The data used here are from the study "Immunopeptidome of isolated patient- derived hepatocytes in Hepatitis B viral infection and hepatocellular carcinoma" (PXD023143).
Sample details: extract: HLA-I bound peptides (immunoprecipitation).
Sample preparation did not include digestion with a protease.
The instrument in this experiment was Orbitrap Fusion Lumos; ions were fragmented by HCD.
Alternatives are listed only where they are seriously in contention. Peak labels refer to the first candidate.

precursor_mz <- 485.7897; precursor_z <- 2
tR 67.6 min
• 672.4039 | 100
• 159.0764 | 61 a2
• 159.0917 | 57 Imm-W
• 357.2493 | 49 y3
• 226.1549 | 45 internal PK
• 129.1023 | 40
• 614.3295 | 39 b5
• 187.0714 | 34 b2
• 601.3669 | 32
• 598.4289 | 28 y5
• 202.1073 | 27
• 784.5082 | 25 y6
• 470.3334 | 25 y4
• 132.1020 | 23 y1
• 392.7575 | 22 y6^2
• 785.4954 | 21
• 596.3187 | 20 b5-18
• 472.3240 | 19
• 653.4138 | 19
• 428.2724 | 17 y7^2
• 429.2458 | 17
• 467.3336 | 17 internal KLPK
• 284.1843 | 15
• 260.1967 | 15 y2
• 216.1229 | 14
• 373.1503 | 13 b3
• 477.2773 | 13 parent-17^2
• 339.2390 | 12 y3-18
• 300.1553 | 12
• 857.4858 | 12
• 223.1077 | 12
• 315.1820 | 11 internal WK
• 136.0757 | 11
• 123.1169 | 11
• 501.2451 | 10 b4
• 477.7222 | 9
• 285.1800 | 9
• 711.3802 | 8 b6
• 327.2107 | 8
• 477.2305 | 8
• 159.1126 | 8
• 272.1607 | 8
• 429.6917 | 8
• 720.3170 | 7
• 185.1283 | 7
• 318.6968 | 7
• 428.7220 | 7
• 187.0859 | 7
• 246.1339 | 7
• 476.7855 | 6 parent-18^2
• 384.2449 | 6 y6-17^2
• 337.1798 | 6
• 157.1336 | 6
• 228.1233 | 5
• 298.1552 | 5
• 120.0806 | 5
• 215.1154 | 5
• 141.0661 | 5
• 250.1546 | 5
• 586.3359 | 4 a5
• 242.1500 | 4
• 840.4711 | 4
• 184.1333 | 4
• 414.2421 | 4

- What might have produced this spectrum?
  DAWKLPKI 0.99
Further peaks fit a co-eluting peptide: DAIAEIRAI (2+, m/z 486.28): b3 300.1553, y4 472.3240, y5 601.3669, y6 672.4039